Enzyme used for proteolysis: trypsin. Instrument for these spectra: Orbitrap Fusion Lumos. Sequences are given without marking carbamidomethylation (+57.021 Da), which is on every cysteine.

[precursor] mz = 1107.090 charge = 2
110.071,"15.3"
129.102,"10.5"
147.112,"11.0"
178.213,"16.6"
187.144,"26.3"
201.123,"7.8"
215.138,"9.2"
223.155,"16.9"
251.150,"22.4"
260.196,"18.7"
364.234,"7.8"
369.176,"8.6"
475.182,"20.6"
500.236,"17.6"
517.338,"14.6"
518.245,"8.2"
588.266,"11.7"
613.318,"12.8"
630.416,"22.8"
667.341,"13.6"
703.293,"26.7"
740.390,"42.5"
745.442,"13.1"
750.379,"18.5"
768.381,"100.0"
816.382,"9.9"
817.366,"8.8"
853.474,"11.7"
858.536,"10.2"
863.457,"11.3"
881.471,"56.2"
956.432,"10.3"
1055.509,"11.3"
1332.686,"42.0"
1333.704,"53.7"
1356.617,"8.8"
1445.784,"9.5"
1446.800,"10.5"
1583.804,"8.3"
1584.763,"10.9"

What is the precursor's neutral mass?
2212.165 Da, where the mass equals 2 times (m/z − 1.00728).

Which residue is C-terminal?
It is lysine (K).

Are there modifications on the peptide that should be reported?
No, none to report.

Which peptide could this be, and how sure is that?
TLSSELHIPDFDIDLGTVLK - secure

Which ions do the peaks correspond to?
  147.112 y1
  260.196 y2
  517.338 y5
  630.416 y6
  745.442 y7
  858.536 y8
  1332.686 y12
  1445.784 y13
  215.138 b2
  518.245 b5
  768.381 b7
  881.471 b8
  129.102 y1-H2O
  500.236 b5-H2O
  613.318 b6-H2O
  750.379 b7-H2O
  863.457 b8-H2O
  187.144 a2
  740.390 a7
  853.474 a8
  201.123 internal LS
  223.155 internal LH-CO
  251.150 internal LH
  364.234 internal LHI
  475.182 internal PDFD
  588.266 internal PDFDI
  703.293 internal PDFDID
  110.071 Imm-H

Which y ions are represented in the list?
y1, y2, y5, y6, y7, y8, y12 and y13.

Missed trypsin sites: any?
The peptide contains none.